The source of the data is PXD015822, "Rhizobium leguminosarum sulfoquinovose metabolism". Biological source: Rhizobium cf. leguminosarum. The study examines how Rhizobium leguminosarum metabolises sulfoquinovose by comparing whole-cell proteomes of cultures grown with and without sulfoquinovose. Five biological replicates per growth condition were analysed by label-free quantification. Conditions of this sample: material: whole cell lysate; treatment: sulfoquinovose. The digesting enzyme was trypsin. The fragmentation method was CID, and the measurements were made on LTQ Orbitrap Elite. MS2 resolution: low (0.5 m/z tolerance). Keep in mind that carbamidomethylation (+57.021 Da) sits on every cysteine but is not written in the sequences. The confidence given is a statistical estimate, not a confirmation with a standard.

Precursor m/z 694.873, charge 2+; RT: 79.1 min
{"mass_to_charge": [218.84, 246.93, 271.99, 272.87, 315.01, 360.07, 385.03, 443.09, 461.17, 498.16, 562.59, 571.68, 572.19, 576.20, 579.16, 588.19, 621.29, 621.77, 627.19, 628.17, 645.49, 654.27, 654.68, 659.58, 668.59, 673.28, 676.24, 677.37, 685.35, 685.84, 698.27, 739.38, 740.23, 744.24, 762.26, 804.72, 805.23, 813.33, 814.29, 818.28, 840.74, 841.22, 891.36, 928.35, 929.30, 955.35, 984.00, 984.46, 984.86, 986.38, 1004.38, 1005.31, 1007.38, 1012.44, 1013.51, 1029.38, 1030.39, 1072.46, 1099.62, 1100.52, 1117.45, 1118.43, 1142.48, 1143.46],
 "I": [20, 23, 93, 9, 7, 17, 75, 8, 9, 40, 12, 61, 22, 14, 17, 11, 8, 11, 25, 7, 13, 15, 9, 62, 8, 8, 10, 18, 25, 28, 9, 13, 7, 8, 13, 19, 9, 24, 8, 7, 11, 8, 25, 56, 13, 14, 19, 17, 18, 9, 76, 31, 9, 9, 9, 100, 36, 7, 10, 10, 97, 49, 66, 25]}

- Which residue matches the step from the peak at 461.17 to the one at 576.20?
  A residue mass of 115.03, that of aspartate (D), matches the observed gap of 115.03.

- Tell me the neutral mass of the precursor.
  The calculation (m/z − 1.00728) × 2 returns 1387.731 Da.

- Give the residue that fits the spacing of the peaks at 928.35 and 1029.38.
  The separation is 101.03, consistent with threonine (T) at residue mass 101.05.

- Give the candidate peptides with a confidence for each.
  #1 VFITDDAELLPR (prob. 0.99)

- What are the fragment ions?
  271.99 is y2+ | 385.03 is y3+ | 498.16 is y4+ | 627.19 is y5+ | 698.27 is y6+ | 813.33 is y7+ | 928.35 is y8+ | 1029.38 is y9+ | 1142.48 is y10+ | 571.68 is y10++ | 645.49 is y11++ | 246.93 is b2+ | 360.07 is b3+ | 461.17 is b4+ | 576.20 is b5+ | 762.26 is b7+ | 891.36 is b8+ | 1004.38 is b9+ | 1117.45 is b10+ | 443.09 is b4-H2O+ | 673.28 is b6-H2O+ | 744.24 is b7-H2O+ | 986.38 is b9-H2O+ | 685.84 is p-H2O++ | 628.17 is y5+ isotope | 814.29 is y7+ isotope | 929.30 is y8+ isotope | 1005.31 is b9+ isotope | 1030.39 is y9+ isotope | 1118.43 is b10+ isotope | 1143.46 is y10+ isotope

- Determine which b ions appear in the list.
  b2, b3, b4, b5, b7, b8, b9 and b10.

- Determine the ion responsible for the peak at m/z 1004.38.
  m/z 1004.38 = b9+; the first 9 residues (VFITDDAEL), charge 1+.